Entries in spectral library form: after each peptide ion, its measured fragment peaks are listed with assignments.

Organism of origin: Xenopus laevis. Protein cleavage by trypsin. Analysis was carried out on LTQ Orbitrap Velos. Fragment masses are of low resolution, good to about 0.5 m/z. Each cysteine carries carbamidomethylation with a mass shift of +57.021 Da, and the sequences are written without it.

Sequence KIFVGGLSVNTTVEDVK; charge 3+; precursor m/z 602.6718
    (216.14 1)
    (228.27 1)
    (233.23 7)
    (246.28 11) "y2"
    (261.22 7)
    (262.32 2)
    (288.46 2)
    (315.34 1)
    (345.36 2)
    (354.42 2)
    (360.33 2)
    (361.34 4)
    (387.37 4)
    (392.95 2)
    (401.59 6)
    (437.52 5)
    (442.46 15) "b9-H2O++"
    (444.49 15)
    (453.42 9) "y8++"
    (485.34 9)
    (490.26 11) "y4"
    (494.01 11) "y9-H2O++"
    (502.41 7)
    (537.44 8) "y10-H2O++"
    (550.04 9) "b11-H2O++"
    (584.27 16)
    (585.32 24) "b6-NH3"
    (589.33 14) "y5"
    (590.92 84)
    (593.00 11)
    (594.00 11) "y11-H2O++"
    (650.15 7)
    (651.01 6)
    (659.10 4) "b13++"
    (660.05 4) "y13++"
    (686.39 8)
    (690.33 15) "y6"
    (695.49 8)
    (715.39 8) "b7"
    (724.13 35)
    (772.22 35) "b15-H2O++"
    (773.65 100)
    (774.49 18)
    (784.53 8) "b8-H2O"
    (791.41 9) "y7"
    (802.52 10) "b8"
    (830.71 15) "b16++ or y16-H2O++"
    (831.50 4)
    (847.14 9)
    (887.44 13) "y8-H2O"
    (888.51 9) "y8-H2O iso1"
    (889.48 3)
    (900.80 2)
    (901.60 7) "b9"
    (902.59 5) "b9 iso1"
    (905.48 15) "y8"
    (906.49 7) "y8 iso1"
    (957.50 1)
    (959.53 1)
    (987.50 4) "y9-NH3"
    (989.56 2)
    (990.58 2)
    (1004.55 1) "y9"
    (1015.58 3) "b10"
    (1016.55 2) "b10 iso1"
    (1017.56 2)
    (1072.40 1)
    (1073.50 1)
Confidence in the match: high

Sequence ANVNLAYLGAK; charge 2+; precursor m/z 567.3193
    (169.09 4) "b2-NH3"
    (185.17 2)
    (186.08 25) "b2"
    (187.19 2)
    (193.27 1)
    (214.13 1)
    (218.19 3) "y2"
    (240.27 3)
    (257.18 6)
    (275.25 18) "y3"
    (276.32 3)
    (285.21 22) "b3"
    (298.45 3)
    (299.35 2)
    (311.37 2)
    (337.32 2)
    (382.20 13) "b4-NH3"
    (383.32 5) "b4-NH3 iso1"
    (385.38 4)
    (386.34 4)
    (388.34 20) "y4"
    (399.29 13) "b4"
    (417.38 14)
    (450.14 4)
    (467.22 13)
    (474.93 23) "y9++"
    (478.25 8)
    (495.19 35)
    (512.27 47) "b5"
    (549.36 27)
    (550.36 27)
    (551.28 45) "y5"
    (558.04 16)
    (558.86 29)
    (583.29 11) "b6"
    (609.34 6)
    (622.36 100) "y6"
    (623.33 35) "y6 iso1"
    (625.37 2)
    (653.43 3)
    (673.44 2)
    (708.45 4)
    (712.57 3)
    (729.48 6) "b7-NH3"
    (730.42 3) "b7-NH3 iso1"
    (735.44 47) "y7"
    (736.47 14) "y7 iso1"
    (746.46 7) "b7"
    (747.47 4) "b7 iso1"
    (776.69 2)
    (785.35 2)
    (825.40 3)
    (832.55 4) "y8-NH3"
    (842.47 9) "b8-NH3"
    (843.53 4) "b8-NH3 iso1"
    (849.46 90) "y8"
    (850.59 41) "y8 iso1"
    (859.43 10) "b8"
    (860.53 5) "b8 iso1"
    (899.51 3) "b9-NH3"
    (912.49 2)
    (916.46 5) "b9"
    (931.62 3)
    (932.65 1)
    (948.54 45) "y9"
    (949.65 22) "y9 iso1"
    (970.31 4)
    (987.43 7) "b10"
    (988.58 1) "b10 iso1"
    (1073.56 7)
    (1074.58 3)
Confidence in the match: fairly high